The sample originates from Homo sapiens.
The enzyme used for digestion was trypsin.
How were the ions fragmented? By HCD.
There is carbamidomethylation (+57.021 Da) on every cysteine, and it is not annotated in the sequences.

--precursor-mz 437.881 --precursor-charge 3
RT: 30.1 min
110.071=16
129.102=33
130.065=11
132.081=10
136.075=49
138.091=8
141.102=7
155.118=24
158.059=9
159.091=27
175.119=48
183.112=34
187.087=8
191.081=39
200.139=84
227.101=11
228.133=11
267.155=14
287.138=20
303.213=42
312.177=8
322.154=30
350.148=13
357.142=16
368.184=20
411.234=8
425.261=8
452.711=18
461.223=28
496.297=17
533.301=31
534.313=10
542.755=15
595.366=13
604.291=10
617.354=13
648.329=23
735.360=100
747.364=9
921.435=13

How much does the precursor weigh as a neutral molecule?
Applying (m/z − 1.00728) × 3 yields 1310.621 Da.

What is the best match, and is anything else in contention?
1) NLYWSDTEKR (confidence 99%)

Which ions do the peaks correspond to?
| m/z | ion |
|---|---|
| 175.119 | y1 |
| 303.213 | y2 |
| 533.301 | y4 |
| 267.155 | y4^2+ |
| 648.329 | y5 |
| 735.360 | y6 |
| 368.184 | y6^2+ |
| 921.435 | y7 |
| 461.223 | y7^2+ |
| 542.755 | y8^2+ |
| 228.133 | b2 |
| 452.711 | y7-NH3^2+ |
| 200.139 | a2 |
| 322.154 | int. YW-CO |
| 350.148 | int. YW |
| 136.075 | Y immonium |
| 159.091 | W immonium |

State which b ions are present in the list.
b2.

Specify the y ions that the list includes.
y1, y2, y4, y5, y6, y7 and y8.

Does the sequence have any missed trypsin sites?
1, C-terminal to K9.

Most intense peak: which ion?
At m/z 735.360: y6, corresponding to the last 6 residues (SDTEKR), charge 1+.